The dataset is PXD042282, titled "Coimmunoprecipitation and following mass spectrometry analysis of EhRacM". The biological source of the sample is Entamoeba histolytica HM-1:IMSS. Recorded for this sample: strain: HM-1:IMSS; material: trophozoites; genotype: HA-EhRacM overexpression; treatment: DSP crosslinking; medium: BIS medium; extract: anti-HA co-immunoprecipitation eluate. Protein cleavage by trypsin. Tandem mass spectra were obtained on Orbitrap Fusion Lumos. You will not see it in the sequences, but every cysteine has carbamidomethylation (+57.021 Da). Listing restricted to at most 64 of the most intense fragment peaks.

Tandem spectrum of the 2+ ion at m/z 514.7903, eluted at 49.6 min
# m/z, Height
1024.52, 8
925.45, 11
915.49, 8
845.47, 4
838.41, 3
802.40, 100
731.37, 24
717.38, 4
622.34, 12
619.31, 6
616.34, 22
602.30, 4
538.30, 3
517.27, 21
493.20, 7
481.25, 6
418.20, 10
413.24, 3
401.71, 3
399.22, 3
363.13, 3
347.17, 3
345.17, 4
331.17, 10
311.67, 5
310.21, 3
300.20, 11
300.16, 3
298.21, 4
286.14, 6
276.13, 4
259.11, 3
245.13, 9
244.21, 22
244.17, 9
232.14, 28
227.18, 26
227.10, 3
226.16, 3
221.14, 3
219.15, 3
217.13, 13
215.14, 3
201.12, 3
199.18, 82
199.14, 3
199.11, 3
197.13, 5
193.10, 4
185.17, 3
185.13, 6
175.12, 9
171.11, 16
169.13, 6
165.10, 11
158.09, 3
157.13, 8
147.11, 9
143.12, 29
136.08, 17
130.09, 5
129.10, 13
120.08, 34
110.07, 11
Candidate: LIADVVADGR
Certainty: confident, 99%
Not ruled out: none close
Modifications: none | Error: -0.2 ppm | Explained intensity: 58% | Cleavages seen: 9 of 9 | From protein: Acetyl-CoA synthetase, putative (EHI_178960, C4LUV9) | Residues: 471-480 | Protein's organism: Entamoeba histolytica
Peak labels: 175.12 y1 +R, 232.14 y2 +G, 347.17 y3 +D, 418.20 y4 +A, 517.27 y5 +V, 616.34 y6 +V, 731.37 y7 +D, 802.40 y8 +A, 401.71 y8^2+, 915.49 y9 +I, 227.18 b2 +LI, 298.21 b3 +A, 413.24 b4 +D, 158.09 y1-17, 199.18 a2, 143.12 internal VA-28, 157.13 internal IA-28, 171.11 internal VA, 185.13 internal IA, 199.14 internal VV, 286.14 internal ADV, 300.16 internal IAD, 399.22 internal IADV